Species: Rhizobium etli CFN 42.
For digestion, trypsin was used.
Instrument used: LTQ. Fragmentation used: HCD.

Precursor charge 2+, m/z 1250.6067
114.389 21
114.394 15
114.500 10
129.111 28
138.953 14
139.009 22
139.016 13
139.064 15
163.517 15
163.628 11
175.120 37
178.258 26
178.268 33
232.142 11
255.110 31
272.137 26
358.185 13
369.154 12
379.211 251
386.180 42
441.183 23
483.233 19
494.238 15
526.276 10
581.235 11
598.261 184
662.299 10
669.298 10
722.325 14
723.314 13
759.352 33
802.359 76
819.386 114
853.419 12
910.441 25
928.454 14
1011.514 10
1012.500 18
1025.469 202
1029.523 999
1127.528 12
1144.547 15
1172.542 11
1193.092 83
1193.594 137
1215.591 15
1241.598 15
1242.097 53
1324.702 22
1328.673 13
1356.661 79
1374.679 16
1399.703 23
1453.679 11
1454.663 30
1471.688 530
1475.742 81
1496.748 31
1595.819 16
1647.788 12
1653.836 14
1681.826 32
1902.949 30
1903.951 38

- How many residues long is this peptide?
  23 residues in total.

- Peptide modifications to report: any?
  Modifications to report: none.

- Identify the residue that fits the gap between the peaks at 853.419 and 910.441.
  Peak-to-peak difference 57.022; matches glycine (G), residue mass 57.021.

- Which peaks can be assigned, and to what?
  175.120 (y1 +R); 232.142 (y2 +G); 379.211 (y3 +F); 494.238 (y4 +D); 819.386 (y7 +PPM); 1029.523 (y9 +PL); 1144.547 (y10 +D); 1215.591 (y11 +A); 1328.673 (y12 +I); 1475.742 (y13 +F); 1647.788 (y15 +GD); 1902.949 (y18 +AAL); 1193.092 (y22^2+); 272.137 (b2 +DR); 386.180 (b3 +N); 483.233 (b4 +P); 598.261 (b5 +D); 669.298 (b6 +A); 853.419 (b8 +AL); 910.441 (b9 +G); 1025.469 (b10 +D); 1172.542 (b11 +F); 1356.661 (b13 +IA); 1471.688 (b14 +D); 1681.826 (b16 +PL); 802.359 (y7-NH3); 1011.514 (y9-H2O); 1012.500 (y9-NH3); 1127.528 (y10-NH3); 255.110 (b2-NH3); 369.154 (b3-NH3); 581.235 (b5-NH3); 723.314 (b7-NH3); 1453.679 (b14-H2O); 1454.663 (b14-NH3); 358.185 (a3); 1653.836 (a16); 1241.598 (p-H2O^2+); 1242.097 (p-NH3^2+); 441.183 (int(PPMD)); 1193.594 (y22^2+ isotope); 1903.951 (y18 isotope)

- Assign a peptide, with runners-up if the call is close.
  DRNPDAALGDFIADPLPPMDFGR (prob. 99%)

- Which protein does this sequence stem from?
  Transcription termination/antitermination protein NusA (nusA, Q2KDZ3), residues 87 to 109.

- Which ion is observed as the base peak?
  The signal at m/z 1029.523 is annotated y9: the last 9 residues (PLPPMDFGR), charge 1+.

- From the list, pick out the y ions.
  y1, y2, y3, y4, y7, y9, y10, y11, y12, y13, y15, y18 and y22.